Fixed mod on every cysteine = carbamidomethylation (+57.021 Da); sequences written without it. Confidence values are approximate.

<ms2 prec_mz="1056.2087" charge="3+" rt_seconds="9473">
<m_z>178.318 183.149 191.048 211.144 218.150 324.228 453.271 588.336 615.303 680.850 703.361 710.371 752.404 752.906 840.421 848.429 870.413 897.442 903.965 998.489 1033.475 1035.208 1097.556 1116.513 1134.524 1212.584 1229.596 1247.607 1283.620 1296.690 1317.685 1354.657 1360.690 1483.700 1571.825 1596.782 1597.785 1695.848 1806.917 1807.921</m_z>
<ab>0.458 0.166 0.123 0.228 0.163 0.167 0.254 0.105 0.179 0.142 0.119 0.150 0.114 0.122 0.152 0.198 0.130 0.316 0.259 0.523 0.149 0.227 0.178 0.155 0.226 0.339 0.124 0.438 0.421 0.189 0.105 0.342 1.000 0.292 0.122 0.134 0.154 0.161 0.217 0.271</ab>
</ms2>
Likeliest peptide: (+43.01)-M(+15.99)VAGTTHLYTLLPIIEAADVTGHDAAEVAK
P(correct): 0.65
Other contenders: nothing close
Measured neutral mass: 3165.604 Da
Identified fragments:
| m/z | ion |
|---|---|
| 183.149 | internal LP-CO |
| 191.048 | b1 |
| 211.144 | internal LP |
| 218.150 | y2 |
| 324.228 | internal LLP |
| 453.271 | internal PIIE |
| 588.336 | y6 |
| 615.303 | b11-H2O^2 |
| 680.850 | b12^2 |
| 703.361 | y7 |
| 840.421 | y8 |
| 870.413 | b8 |
| 897.442 | y9 |
| 903.965 | y18^2 |
| 998.489 | y10 |
| 1033.475 | b9 |
| 1097.556 | y11 |
| 1116.513 | b10-H2O |
| 1134.524 | b10 |
| 1212.584 | y12 |
| 1229.596 | b11-H2O |
| 1247.607 | b11 |
| 1283.620 | y13 |
| 1296.690 | b12-CH4SO |
| 1354.657 | y14 |
| 1360.690 | b12 |
| 1483.700 | y15 |
| 1596.782 | y16 |
| 1597.785 | y16 13C |
| 1806.917 | y18 |
| 1807.921 | y18 13C |

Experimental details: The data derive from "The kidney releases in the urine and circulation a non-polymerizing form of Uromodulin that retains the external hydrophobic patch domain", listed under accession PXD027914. Proteolysis: trypsin. Precursor fragmentation: HCD.